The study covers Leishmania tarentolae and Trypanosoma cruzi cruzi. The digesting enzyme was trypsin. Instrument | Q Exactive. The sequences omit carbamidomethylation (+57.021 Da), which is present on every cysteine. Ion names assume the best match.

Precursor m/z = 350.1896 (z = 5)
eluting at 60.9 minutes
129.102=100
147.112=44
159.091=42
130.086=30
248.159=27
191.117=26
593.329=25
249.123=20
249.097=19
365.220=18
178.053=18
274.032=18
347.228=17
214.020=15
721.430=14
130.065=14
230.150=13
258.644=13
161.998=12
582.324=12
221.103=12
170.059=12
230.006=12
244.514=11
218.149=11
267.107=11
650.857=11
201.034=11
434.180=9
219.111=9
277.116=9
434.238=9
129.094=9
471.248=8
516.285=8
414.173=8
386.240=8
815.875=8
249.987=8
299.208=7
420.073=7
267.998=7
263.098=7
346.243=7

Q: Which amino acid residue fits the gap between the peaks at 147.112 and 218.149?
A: The spacing comes out at 71.037. That corresponds to alanine (A), residue mass 71.037.

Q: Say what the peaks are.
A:
129.10 → y1-H2O
147.11 → y1
130.09 → y1-NH3
593.33 → y5
365.22 → y3
721.43 → y6
582.32 → y10^2
218.15 → y2
650.86 → y11^2
434.24 → y11^3
386.24 → int EKK

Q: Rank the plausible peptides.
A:
- VAFEHANEKKIDFAK [near certain]

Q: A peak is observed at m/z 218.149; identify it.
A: m/z 218.149 is due to y2, that is, the last 2 residues (AK), charge 1+.

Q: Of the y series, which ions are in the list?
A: y1, y2, y3, y5, y6, y10 and y11.